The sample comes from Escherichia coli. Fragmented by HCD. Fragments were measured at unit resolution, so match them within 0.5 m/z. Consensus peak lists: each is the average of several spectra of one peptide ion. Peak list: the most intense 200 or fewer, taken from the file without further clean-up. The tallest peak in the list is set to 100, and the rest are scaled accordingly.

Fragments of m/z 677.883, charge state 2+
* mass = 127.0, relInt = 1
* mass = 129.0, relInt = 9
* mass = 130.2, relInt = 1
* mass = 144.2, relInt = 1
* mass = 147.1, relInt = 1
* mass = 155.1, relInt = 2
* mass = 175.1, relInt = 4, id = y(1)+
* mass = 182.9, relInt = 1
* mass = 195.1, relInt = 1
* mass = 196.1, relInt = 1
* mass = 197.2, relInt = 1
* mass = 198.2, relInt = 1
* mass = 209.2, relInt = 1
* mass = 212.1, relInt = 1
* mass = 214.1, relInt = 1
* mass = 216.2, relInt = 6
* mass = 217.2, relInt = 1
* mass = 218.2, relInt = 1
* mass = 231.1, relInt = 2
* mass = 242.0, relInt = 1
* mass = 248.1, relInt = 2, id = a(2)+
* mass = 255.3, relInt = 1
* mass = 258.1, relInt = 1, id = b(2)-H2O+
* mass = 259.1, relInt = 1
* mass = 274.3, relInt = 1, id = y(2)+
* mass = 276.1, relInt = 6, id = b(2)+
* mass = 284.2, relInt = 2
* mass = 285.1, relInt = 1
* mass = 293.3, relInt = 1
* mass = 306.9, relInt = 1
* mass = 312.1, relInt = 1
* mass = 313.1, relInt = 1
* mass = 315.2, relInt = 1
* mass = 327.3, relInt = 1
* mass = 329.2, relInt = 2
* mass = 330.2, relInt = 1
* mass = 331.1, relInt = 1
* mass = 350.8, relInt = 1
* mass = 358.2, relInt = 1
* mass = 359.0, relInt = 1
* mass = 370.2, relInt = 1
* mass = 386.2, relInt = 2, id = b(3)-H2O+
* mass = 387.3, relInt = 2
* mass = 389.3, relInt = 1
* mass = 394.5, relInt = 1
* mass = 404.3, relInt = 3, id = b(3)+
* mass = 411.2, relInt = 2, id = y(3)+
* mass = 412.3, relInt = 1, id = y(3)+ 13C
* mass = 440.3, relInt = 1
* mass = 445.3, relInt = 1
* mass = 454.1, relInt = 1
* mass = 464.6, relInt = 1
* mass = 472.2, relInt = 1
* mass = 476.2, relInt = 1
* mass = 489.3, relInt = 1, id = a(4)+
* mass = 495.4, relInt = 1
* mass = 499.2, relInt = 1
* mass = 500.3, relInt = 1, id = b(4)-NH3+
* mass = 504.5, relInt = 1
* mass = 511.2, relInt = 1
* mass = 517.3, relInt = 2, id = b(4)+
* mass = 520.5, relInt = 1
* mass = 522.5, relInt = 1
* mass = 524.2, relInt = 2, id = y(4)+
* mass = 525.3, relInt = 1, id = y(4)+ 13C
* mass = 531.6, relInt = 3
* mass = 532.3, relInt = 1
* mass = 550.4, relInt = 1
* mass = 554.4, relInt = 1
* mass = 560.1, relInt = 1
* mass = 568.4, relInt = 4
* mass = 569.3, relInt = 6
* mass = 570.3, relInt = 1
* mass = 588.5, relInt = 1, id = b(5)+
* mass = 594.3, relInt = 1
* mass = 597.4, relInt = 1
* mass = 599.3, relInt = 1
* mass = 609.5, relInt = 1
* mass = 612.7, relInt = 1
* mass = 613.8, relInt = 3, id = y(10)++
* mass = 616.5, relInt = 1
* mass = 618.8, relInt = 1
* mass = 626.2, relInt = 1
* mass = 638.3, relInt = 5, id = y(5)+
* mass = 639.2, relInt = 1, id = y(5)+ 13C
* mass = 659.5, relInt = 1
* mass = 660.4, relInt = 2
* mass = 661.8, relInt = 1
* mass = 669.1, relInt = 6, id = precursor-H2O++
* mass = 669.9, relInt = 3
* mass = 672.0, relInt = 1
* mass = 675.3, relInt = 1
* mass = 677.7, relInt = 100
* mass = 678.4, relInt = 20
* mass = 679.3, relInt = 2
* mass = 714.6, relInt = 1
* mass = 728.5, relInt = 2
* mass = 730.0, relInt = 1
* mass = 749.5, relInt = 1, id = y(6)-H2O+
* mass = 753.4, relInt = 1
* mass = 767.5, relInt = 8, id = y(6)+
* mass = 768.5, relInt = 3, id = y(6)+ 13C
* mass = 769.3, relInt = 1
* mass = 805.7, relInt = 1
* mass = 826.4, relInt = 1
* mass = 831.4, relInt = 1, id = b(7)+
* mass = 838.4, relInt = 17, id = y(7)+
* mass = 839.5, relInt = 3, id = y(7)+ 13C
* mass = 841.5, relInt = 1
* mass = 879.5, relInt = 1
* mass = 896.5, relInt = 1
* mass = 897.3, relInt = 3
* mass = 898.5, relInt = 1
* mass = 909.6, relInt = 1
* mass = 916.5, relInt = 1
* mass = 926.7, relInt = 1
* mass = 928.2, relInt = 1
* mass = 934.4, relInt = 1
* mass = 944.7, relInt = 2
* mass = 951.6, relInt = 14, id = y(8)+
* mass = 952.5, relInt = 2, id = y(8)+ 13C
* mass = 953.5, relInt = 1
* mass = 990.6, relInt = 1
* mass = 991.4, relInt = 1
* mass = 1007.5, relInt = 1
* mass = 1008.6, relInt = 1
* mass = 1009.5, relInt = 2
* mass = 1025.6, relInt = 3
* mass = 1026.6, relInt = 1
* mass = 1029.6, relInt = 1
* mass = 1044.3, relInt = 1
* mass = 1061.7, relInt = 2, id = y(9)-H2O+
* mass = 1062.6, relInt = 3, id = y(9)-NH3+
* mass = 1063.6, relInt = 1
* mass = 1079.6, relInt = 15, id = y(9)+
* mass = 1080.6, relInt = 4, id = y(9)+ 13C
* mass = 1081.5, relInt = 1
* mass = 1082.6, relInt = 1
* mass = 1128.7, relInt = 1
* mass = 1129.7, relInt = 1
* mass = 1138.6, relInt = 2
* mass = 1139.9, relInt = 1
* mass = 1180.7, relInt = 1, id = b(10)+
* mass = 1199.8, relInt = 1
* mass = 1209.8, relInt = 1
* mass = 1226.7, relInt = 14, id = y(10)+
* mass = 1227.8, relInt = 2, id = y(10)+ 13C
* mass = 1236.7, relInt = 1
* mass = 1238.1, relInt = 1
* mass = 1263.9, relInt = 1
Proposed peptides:
  KFQLAENIHVR	0.99
Chemical formula: C61H99N19O16; Calculated mass: 1353.7517 Da; Explained intensity: 34%; Protein match: Small heat shock protein IbpA (ibpA, P0C054)